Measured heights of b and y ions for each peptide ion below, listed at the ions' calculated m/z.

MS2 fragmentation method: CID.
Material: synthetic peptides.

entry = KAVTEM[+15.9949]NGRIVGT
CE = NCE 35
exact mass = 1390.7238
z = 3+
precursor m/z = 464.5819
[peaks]
#1 177.087	10 = y2
#2 299.208	5 = b3
#3 395.692	10 = b7^2
#4 424.203	5 = b8^2
#5 432.224	14 = y8^2
#6 502.253	5 = b9^2
#7 529.298	5 = b5
#8 545.341	5 = y5
#9 547.269	5 = y10^2
#10 558.795	33 = b10^2
#11 608.329	86 = b11^2
#12 636.840	100 = b12^2
END

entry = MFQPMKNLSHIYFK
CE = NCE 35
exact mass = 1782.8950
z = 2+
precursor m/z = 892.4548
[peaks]
#1 279.116	5 = b2
#2 294.181	10 = y2
#3 407.175	26 = b3
#4 454.255	3 = y7^2
#5 457.245	36 = y3
#6 504.228	5 = b4
#7 570.329	13 = y4
#8 575.324	3 = y9^2
#9 607.794	18 = b10^2
#10 635.268	23 = b5
#11 640.845	5 = y10^2
#12 664.336	21 = b11^2
#13 689.371	62 = y11^2
#14 707.388	13 = y5
#15 745.868	59 = b12^2
#16 763.363	18 = b6
#17 794.420	21 = y6
#18 819.402	36 = b13^2
#19 826.935	26 = y13^2
#20 877.406	18 = b7
#21 907.504	10 = y7
#22 990.490	8 = b8
#23 1021.547	26 = y8
#24 1077.522	8 = b9
#25 1149.641	13 = y9
#26 1214.581	21 = b10
#27 1280.682	5 = y10
#28 1327.665	59 = b11
#29 1377.735	100 = y11
#30 1490.728	13 = b12
#31 1637.797	8 = b13
END

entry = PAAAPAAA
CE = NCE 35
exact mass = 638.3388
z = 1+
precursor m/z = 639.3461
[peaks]
#1 232.129	1 = y3
#2 240.134	20 = b3
#3 311.171	35 = b4
#4 329.182	99 = y4
#5 400.219	16 = y5
#6 408.224	11 = b5
#7 471.256	3 = y6
#8 479.261	26 = b6
#9 550.298	100 = b7
END

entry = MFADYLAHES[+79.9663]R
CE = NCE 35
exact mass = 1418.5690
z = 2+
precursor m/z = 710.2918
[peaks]
#1 279.116	18 = b2
#2 340.132	4 = y5^2
#3 342.117	10 = y2
#4 350.153	17 = b3
#5 465.180	32 = b4
#6 471.160	4 = y3
#7 475.215	5 = b8^2
#8 478.205	11 = y7^2
#9 535.719	20 = y8^2
#10 539.737	10 = b9^2
#11 571.237	23 = y9^2
#12 608.219	47 = y4
#13 623.236	24 = b10^2
#14 628.244	29 = b5
#15 644.772	15 = y10^2
#16 679.256	100 = y5
#17 741.328	41 = b6
#18 792.340	31 = y6
#19 812.365	32 = b7
#20 949.424	41 = b8
#21 955.403	32 = y7
#22 1070.430	14 = y8
#23 1078.466	17 = b9
#24 1141.467	12 = y9
#25 1245.465	4 = b10
#26 1288.536	1 = y10
END

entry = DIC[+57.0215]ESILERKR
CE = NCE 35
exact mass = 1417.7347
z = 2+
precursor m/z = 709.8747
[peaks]
#1 303.214	8 = y2
#2 389.149	3 = b3
#3 407.767	1 = y6^2
#4 451.283	18 = y7^2
#5 459.315	10 = y3
#6 515.804	3 = y8^2
#7 518.192	3 = b4
#8 558.771	1 = b9^2
#9 588.358	3 = y4
#10 595.819	8 = y9^2
#11 605.224	3 = b5
#12 622.819	2 = b10^2
#13 652.361	100 = y10^2
#14 701.442	51 = y5
#15 901.558	2 = y7
#16 960.434	1 = b8
#17 1116.535	3 = b9
#18 1244.630	28 = b10
END